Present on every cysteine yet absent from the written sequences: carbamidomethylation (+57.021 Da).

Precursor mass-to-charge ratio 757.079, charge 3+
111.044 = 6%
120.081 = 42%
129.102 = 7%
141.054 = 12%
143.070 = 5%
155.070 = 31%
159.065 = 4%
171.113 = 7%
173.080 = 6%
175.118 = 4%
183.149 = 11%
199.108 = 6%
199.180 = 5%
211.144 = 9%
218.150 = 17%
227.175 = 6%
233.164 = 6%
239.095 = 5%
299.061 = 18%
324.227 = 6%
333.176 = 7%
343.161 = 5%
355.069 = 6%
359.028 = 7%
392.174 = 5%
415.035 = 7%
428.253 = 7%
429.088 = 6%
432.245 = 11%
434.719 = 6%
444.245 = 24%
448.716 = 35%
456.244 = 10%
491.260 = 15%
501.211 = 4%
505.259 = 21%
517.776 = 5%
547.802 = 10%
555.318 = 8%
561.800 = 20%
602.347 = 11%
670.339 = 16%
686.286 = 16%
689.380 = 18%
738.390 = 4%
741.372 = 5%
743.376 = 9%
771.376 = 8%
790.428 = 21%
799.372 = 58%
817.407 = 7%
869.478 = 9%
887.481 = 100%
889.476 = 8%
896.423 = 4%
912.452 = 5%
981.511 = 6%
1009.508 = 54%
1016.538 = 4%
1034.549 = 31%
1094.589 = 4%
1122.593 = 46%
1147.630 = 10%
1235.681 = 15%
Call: AEYHGQLPILIFPTSGIVDAK
Confidence: 0.99
Close rivals: none close
Modifications: none | Theoretical neutral mass: 2268.2154 Da | Bonds covered: 14 of 20 | Source protein: Cilia- and flagella-associated protein 47 (CFAP47, Q6ZTR5) | Location: 177-197 | Species: Homo sapiens | Order not shown by the fragments: A1-H4, G5-Q6, G16-I17, A20-K21
Peaks accounted for:
887.481,y9
799.372,b7
1009.508,b9
1122.593,b10
120.081,F immonium
448.716,b8 2+
1034.549,y10
444.245,y9 2+
790.428,y8
505.259,b9 2+
561.800,b10 2+
689.380,y7
218.150,y2
686.286,b6
1235.681,b11
602.347,y6
432.245,y4
183.149,int(LP-CO)
1147.630,y11
456.244,int(PTSGI)
869.478,y9-H2O
211.144,int(LP)
771.376,a7
171.113,int(GI)
129.102,y1-H2O
333.176,y3
227.175,int(IL)
981.511,a9
324.227,int(LPI)
199.108,int(PT)
343.161,int(PTSG)
517.776,y10 2+
199.180,int(IL-CO)
1016.538,y10-H2O
501.211,b4
896.423,b8

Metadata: Sample: Homo sapiens. The sample: material: ejaculated spermatozoa. Digestion of the proteins employed trypsin. How were the ions fragmented? By HCD.